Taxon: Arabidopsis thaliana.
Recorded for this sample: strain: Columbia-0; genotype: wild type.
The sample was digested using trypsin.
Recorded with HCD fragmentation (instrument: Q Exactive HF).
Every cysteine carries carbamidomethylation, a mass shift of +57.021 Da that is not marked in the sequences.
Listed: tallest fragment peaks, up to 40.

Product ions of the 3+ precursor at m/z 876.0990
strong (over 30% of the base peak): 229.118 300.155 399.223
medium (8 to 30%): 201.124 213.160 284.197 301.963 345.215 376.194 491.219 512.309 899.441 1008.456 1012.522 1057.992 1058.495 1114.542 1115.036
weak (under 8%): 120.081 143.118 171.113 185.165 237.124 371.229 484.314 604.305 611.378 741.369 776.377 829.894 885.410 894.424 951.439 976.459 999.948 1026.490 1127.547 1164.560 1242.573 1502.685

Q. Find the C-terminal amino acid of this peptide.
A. Arginine (R).

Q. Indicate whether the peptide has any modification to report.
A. Yes, record oxidation on M12.

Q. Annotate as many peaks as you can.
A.
* 143.12 = internal-AV-CO
* 171.11 = internal-AV
* 185.17 = internal-VL-CO
* 201.12 = a2
* 213.16 = internal-VL
* 229.12 = b2
* 284.20 = internal-LAV
* 300.16 = b3
* 371.23 = a4
* 376.19 = y3
* 399.22 = b4
* 484.31 = a5
* 491.22 = y4
* 512.31 = b5
* 604.31 = y5
* 611.38 = b6
* 741.37 = y6
* 776.38 = y21+++
* 829.89 = y15++
* 885.41 = y16-NH3++
* 899.44 = y8
* 951.44 = y17++
* 976.46 = y18-CH4SO++
* 999.95 = y18-NH3++
* 1008.46 = y18++
* 1012.52 = y9
* 1057.99 = y19++
* 1058.50 = y19++ isotope
* 1114.54 = y20++
* 1115.04 = y20++ isotope
* 1127.55 = y10
* 1242.57 = y11
* 1502.69 = y13

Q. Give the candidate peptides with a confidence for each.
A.
1. DLAVLVNDQGVM(ox)IDDIGTHIDNSR, 99%